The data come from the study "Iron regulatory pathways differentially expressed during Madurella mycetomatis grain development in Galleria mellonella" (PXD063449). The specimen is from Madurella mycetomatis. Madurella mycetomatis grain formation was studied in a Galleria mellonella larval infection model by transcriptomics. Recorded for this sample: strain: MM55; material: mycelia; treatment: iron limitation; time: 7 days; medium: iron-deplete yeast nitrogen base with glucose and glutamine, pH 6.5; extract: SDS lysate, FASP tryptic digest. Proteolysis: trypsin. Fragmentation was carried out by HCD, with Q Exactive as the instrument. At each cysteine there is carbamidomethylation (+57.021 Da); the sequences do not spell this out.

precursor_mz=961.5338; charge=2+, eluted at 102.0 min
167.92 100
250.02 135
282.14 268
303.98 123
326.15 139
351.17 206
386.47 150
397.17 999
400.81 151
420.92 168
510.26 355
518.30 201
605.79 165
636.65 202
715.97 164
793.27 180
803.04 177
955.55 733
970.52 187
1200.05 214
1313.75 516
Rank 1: [Gln->pyro-Glu]-QVADLVGTSLPQLVTLER
Reliability: highly likely, 90%
Lower-ranked matches: n/a
Modifications: cyclisation to pyroglutamate on the N-terminus | Formula: C85H144N22O28 | Precursor mass error: +0.5 ppm | Intensity explained: 56% | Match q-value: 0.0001 | From protein: Developmental regulator flbA (MMYC01_208962, A0A175VRL4) | Location: 326-343 | Species: Madurella mycetomatis
Ions assigned: 397.17: b4, 955.55: y8, 1313.75: y12, 510.26: b5, 282.14: b3, 518.30: y4